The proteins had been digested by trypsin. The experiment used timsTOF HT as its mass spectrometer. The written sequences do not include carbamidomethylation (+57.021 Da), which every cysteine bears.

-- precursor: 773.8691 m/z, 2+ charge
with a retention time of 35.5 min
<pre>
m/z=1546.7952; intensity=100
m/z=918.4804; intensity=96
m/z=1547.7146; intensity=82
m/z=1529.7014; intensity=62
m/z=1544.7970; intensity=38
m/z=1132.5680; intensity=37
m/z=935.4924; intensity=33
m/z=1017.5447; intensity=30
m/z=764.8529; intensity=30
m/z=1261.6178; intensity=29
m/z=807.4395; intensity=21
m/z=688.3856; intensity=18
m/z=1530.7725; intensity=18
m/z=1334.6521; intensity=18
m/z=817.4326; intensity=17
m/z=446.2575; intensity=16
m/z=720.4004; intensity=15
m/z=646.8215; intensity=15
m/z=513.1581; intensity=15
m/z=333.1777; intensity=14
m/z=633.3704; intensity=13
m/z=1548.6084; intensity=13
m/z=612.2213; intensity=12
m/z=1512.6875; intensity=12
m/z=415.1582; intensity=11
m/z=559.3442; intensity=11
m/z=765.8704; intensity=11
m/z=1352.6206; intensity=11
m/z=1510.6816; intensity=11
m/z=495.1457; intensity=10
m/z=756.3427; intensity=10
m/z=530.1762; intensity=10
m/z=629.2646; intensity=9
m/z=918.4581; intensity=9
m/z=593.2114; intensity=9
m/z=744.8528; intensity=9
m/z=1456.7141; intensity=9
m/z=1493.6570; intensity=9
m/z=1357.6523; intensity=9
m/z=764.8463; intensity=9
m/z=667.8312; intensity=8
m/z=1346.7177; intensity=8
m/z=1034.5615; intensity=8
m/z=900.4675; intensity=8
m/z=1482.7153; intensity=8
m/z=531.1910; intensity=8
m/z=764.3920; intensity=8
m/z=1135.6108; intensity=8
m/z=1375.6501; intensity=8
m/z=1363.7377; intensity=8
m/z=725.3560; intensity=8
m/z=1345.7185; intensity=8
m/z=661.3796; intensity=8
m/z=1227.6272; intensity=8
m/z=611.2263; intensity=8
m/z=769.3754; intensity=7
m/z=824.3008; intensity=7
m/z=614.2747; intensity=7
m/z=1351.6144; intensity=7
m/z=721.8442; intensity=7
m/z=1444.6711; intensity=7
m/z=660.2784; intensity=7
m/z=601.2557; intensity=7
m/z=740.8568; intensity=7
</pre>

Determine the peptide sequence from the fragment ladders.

Converting the precursor at m/z 773.8691 (2+) to neutral mass gives 1545.724 Da.

y ladder as read from the C-terminus, with water plus a proton (19.018) as the base:
y? 333.1777: +314.1599 = a gap that fits K + W (order open)
y? 446.2575: +113.0798 = L/I
y? 559.3442: +113.0867 = L/I
y? 688.3856: +129.0414 = E
y? 817.4326: +129.0470 = maybe E
y? 918.4804: +101.0478 = T
y? 1017.5447: +99.0643 = V
y? 1132.5680: +115.0233 = D
y? 1261.6178: +129.0498 = E
y? 1375.6501: +114.0323 = N
MH+ minus the last y ion: 171.08 = a gap that fits G + N (order open)

b ions: N-terminus first, starting mass one proton (1.007):
b? 415.1582: +414.1509 = unidentified residues
b? 530.1762: +115.0180 = D
b? 629.2646: +99.0884 = V

Partial sequence: {171.08}NEDVT{129.0470}ELL{314.1599}. Read L as L or I.

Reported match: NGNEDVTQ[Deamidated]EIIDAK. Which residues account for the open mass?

NG accounts for the 171.08 gap (calc. 171.064).
Q[Deamidated] accounts for the 129.0470 gap (calc. 129.043).
DAK accounts for the 314.1599 gap (calc. 314.159).
Total: 1545.716 Da calculated, 1545.724 Da from the precursor.

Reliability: 0.99
Peak labels: 918.4804 = y8, 1132.5680 = y10, 1017.5447 = y9, 764.8529 = prec-H2O^2+, 1261.6178 = y11, 688.3856 = y6, 817.4326 = y7, 446.2575 = y4, 513.1581 = b5-NH3, 333.1777 = y3, 612.2213 = b6-NH3, 415.1582 = b4, 559.3442 = y5, 530.1762 = b5, 629.2646 = b6, 1357.6523 = y12-H2O, 900.4675 = y8-H2O, 1375.6501 = y12, 601.2557 = a6